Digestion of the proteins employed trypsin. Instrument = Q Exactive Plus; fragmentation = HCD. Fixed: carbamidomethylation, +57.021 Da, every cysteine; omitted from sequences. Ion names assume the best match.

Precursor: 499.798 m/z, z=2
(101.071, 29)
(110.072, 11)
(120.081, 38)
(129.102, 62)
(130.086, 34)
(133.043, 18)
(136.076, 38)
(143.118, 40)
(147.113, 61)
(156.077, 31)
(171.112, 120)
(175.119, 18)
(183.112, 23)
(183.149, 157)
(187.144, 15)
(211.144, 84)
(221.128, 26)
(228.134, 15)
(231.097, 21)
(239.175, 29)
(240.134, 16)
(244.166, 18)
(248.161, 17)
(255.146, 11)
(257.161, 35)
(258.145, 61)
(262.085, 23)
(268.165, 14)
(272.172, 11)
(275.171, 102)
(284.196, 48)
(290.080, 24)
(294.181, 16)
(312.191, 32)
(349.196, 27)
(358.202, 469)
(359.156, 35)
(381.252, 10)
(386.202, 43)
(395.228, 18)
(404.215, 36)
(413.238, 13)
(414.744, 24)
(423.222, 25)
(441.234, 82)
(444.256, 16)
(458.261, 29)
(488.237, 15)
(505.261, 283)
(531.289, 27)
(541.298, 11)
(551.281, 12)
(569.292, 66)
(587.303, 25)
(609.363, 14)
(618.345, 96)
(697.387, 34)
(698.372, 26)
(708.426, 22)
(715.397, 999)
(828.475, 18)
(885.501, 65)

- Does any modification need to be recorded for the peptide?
  None to report.

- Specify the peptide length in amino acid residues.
  9 residues.

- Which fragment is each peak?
  immonium Q 101.071, y1-H2O 129.102, y1-NH3 130.086, a2 143.118, y1 147.113, b2 171.112, internal IP-CO 183.149, internal IP 211.144, internal TE 231.097, y2-H2O 257.161, y2-NH3 258.145, internal GIP 268.165, y2 275.171, b3 284.196, internal PIT-H2O 294.181, internal PIT 312.191, y6-H2O^2 349.196, y6^2 358.202, internal TEQ 359.156, b4 381.252, y3-H2O 386.202, y3 404.215, y7^2 414.744, internal PITE 441.234, y4-NH3 488.237, y4 505.261, internal PITEQ 569.292, y5 618.345, y6-H2O 697.387, y6-NH3 698.372, y6 715.397, y7 828.475, y8 885.501

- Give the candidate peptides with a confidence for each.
    LGIPITEQK (99%)

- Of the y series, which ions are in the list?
  y1, y2, y3, y4, y5, y6, y7 and y8.

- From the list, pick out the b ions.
  b2, b3 and b4.

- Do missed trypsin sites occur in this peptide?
  None.

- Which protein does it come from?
  Uncharacterized protein (AXG93_1130s1460, A0A176VHK2), residues 214 to 222.